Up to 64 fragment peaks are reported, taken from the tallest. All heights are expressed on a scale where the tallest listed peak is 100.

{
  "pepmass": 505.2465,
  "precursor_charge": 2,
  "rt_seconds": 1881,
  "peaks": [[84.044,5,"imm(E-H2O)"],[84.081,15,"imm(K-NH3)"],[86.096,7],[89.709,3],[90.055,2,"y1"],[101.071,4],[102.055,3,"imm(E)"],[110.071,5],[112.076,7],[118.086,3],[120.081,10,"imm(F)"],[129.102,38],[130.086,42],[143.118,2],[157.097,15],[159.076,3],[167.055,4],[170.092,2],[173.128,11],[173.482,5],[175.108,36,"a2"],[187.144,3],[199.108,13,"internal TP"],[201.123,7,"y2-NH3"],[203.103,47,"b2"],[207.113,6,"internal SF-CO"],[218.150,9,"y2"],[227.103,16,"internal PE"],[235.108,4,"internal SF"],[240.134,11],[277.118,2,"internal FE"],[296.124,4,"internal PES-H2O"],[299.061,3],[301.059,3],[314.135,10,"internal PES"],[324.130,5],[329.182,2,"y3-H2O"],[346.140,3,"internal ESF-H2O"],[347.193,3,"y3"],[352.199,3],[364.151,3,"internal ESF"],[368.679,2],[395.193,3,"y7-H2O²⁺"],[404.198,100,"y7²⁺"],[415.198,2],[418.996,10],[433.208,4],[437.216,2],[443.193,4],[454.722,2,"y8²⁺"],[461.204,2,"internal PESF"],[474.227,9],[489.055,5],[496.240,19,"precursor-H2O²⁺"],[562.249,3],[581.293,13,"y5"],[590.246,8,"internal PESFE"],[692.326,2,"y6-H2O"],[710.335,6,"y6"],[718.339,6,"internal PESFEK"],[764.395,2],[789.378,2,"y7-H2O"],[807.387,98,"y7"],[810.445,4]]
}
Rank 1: TTPESFEKA
Assignment confidence: 99%
Other possibilities: nothing close
Backbone bonds with an ion: 7 of 8; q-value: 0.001; Organism: Homo sapiens; Stretches of unproven order: S5-F6

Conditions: Sample source (organism): Homo sapiens. Sample details: run type: fraction series; strain: SK-N-MC expressing HLA-A*02:01; material: cells; health: Ewing sarcoma; treatment: interferon gamma; dose: 100 IU/mL; time: 24 h; extract: HLA class I peptides (bb7.2 immunoprecipitation); fraction: 1. The experiment did not involve protease digestion of the sample. Acquired on Orbitrap Fusion with HCD.